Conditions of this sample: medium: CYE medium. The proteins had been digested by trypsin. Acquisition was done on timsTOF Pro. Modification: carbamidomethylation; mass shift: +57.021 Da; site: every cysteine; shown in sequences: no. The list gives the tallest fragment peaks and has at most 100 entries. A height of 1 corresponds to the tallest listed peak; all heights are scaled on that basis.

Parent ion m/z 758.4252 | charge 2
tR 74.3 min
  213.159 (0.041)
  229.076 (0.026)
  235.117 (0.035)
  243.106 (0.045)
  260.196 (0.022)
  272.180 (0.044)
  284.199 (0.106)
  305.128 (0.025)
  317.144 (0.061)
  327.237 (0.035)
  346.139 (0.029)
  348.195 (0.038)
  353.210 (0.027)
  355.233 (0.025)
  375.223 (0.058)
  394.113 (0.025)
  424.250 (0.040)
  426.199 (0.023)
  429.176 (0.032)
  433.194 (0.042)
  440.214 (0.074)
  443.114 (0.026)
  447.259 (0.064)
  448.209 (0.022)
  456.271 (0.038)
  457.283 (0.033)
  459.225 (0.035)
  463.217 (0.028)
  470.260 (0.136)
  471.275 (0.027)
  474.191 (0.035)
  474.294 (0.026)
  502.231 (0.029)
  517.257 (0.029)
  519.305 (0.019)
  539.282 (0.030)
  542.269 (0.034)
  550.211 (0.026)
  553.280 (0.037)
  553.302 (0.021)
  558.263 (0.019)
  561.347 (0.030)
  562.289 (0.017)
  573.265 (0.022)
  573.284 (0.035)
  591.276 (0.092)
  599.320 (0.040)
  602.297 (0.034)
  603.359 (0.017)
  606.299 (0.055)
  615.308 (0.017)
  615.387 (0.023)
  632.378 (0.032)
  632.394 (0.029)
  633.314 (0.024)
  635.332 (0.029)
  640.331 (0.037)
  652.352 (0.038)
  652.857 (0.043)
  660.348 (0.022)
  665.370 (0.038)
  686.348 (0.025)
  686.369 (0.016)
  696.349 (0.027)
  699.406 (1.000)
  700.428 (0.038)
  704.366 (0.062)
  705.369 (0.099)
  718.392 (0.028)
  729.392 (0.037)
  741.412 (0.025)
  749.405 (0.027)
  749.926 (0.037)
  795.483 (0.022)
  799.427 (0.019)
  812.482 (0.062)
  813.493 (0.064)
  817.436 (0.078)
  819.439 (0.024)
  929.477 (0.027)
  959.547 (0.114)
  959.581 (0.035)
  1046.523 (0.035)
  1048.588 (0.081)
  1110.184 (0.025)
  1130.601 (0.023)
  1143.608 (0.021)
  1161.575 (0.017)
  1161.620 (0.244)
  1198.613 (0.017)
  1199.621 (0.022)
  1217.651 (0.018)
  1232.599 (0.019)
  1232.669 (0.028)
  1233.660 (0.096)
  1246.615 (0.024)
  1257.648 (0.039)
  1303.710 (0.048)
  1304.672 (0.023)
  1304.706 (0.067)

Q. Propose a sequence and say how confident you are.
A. VIAADSFIPQVDIK (prob. 99%)

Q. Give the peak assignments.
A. 213.159 (b2), 260.196 (y2), 284.199 (b3), 327.237 (a4), 348.195 (internal SFI), 355.233 (b4), 375.223 (y3), 440.214 (internal PQVD), 463.217 (internal DSFI), 470.260 (b5), 471.275 (y8-H2O²⁺), 474.294 (y4), 539.282 (b6-H2O), 553.302 (internal PQVDI), 652.352 (y12²⁺), 652.857 (y12²⁺+i), 686.348 (b7-H2O), 699.406 (y6), 704.366 (b7), 749.405 (precursor-H2O²⁺), 749.926 (precursor-NH3²⁺), 799.427 (b8-H2O), 812.482 (y7), 817.436 (b8), 959.547 (y8), 1143.608 (y10-H2O), 1161.620 (y10), 1232.669 (y11), 1303.710 (y12), 1304.706 (y12+i)

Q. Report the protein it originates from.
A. 3-phosphoglycerate dehydrogenase (BKM63_13255, A0A1J7CIT7), residues 172 to 185; number of other genes with the same peptide: 1.

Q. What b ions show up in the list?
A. b2, b3, b4, b5, b7 and b8.

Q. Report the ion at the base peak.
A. You are looking at y6 at m/z 699.406, which corresponds to the last 6 residues (PQVDIK), charge 1+.

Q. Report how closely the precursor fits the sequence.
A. Calculation gives m/z 758.4245, hence an error of +0.9 ppm.